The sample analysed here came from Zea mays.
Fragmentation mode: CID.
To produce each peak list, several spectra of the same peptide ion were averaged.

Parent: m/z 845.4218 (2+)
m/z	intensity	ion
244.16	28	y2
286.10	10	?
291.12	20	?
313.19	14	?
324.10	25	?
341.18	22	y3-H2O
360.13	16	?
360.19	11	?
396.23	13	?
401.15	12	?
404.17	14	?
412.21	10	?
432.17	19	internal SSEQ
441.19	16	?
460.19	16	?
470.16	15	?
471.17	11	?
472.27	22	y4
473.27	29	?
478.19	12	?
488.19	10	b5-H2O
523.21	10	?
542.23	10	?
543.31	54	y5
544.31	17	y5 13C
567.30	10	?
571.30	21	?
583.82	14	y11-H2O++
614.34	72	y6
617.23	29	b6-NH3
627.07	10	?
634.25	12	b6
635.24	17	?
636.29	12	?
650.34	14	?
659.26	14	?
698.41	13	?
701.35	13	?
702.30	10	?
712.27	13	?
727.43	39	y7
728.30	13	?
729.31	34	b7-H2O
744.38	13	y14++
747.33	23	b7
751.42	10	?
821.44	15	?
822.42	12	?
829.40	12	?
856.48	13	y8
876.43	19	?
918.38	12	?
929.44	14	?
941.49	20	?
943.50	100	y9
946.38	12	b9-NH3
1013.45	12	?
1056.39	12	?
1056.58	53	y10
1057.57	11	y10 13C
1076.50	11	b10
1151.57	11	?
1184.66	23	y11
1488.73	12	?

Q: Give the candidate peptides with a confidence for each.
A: AMSSEQLSELAAIDPK - 99%